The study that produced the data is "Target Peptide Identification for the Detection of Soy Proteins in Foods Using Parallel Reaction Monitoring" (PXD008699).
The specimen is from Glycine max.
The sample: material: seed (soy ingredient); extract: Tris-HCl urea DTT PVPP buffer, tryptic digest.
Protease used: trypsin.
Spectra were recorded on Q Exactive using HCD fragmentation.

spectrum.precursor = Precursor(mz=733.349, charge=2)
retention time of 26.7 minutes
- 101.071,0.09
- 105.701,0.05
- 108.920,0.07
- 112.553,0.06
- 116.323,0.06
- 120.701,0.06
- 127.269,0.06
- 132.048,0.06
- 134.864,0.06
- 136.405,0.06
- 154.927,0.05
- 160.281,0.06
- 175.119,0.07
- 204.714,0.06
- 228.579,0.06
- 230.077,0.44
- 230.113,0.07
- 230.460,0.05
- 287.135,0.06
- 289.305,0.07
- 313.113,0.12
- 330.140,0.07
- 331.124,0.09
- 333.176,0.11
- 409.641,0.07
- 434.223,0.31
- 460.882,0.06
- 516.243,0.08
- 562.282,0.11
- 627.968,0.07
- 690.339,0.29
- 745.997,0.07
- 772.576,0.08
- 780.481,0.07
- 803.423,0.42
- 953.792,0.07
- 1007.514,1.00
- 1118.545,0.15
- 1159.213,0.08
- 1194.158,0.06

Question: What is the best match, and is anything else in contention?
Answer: DNTQGFLQQTGEK, probability 99%

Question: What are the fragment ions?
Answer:
imm Q	101.071
b2	230.077
int. TQ	230.113
int. TQG	287.135
b3-H2O	313.113
b3	331.124
y3	333.176
y4	434.223
y5	562.282
y6	690.339
y7	803.423
y9	1007.514
y10-NH3	1118.545

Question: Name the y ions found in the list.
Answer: y3, y4, y5, y6, y7 and y9.

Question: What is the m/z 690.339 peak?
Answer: The annotation at m/z 690.339 is y6, which stands for the last 6 residues (QQTGEK), charge 1+.

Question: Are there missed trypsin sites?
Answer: No missed cleavages.